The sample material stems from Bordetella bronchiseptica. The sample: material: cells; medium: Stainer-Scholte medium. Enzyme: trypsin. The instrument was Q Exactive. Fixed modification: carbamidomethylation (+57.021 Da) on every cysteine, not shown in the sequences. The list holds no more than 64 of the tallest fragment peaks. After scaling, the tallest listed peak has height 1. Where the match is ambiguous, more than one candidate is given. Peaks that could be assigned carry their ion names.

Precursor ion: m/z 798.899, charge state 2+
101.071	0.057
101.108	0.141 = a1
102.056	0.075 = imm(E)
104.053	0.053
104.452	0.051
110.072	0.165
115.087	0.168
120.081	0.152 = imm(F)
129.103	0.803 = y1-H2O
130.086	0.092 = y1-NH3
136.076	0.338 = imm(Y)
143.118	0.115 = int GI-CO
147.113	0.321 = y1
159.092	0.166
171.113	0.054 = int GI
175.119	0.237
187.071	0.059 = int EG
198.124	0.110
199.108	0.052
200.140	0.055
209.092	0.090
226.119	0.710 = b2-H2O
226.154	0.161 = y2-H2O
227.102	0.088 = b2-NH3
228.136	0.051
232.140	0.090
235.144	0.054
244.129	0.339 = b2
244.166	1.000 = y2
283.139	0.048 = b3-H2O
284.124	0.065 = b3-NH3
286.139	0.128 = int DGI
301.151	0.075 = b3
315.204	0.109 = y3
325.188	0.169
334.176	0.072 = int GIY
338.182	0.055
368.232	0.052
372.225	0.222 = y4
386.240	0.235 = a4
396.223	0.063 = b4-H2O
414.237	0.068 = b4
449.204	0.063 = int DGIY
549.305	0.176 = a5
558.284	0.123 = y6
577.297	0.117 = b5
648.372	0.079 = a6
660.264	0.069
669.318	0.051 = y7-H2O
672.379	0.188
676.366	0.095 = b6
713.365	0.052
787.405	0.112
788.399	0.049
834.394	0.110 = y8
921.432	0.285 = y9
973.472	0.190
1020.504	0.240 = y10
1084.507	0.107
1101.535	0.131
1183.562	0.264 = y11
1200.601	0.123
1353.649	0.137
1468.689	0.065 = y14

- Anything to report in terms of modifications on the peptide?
  No reportable modification.

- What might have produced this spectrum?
  KDGIYVSFEGEGAPK
Assignment confidence: 99%

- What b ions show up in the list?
  b2, b3, b4, b5 and b6.